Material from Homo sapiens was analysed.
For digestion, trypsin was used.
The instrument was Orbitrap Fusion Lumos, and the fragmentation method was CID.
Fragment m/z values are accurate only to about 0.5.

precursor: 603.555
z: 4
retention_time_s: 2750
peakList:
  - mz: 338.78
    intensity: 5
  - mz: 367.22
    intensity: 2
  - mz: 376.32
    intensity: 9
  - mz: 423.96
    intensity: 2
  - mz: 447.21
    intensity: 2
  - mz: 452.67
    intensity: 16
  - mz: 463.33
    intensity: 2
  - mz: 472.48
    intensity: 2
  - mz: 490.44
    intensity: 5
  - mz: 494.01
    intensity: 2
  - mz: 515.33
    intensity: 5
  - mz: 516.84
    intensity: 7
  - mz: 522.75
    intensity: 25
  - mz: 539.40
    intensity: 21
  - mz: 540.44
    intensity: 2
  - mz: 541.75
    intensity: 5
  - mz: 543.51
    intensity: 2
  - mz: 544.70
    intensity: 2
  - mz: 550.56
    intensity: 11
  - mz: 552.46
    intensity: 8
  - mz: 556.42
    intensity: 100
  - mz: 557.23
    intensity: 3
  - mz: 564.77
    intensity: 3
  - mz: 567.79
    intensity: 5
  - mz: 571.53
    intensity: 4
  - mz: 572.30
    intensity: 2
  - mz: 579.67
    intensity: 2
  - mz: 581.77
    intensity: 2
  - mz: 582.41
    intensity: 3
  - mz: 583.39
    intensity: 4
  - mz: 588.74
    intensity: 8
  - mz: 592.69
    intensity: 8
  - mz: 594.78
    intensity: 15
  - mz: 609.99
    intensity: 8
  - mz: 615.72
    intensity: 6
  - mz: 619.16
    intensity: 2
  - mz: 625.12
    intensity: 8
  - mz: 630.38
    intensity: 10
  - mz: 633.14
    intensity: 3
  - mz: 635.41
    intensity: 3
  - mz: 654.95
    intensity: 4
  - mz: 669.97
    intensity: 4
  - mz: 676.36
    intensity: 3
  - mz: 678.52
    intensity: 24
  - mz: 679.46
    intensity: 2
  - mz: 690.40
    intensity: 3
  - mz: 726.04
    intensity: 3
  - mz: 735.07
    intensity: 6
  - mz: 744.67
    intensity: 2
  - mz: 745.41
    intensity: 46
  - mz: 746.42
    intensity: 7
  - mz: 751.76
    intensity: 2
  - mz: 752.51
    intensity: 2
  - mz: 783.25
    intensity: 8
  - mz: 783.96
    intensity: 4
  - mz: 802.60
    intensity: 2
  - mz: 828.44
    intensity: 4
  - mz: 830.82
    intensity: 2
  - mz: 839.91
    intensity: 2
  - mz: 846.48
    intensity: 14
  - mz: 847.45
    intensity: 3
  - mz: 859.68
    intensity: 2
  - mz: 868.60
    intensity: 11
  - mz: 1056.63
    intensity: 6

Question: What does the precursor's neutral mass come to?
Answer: A neutral mass of 2410.191 Da follows from (m/z − 1.00728) × 4.

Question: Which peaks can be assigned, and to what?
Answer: y3^2+ (338.78); y1 (376.32); y10^3+ (452.67); b3 (515.33); y12^3+ (522.75); y2 (539.40); y2 isotope (540.44); y8^2+ (552.46); y13^3+ (556.42); y14^3+ (594.78); y9^2+ (609.99); b4 (630.38); b10^2+ (654.95); y3 (676.36); y10^2+ (678.52); b11^2+ (690.40); y11^2+ (735.07); b5 (745.41); b5 isotope (746.42); b6-H2O (828.44); b6 (846.48); b15^2+ (868.60); b8 (1056.63)

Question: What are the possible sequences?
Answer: [+229.1629]-GLDDDTPLHDAANNGHYK[+229.1629] (99%)

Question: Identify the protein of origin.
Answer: Ankyrin repeat domain-containing protein 11 (ANKRD11, Q6UB99), residues 231 to 248.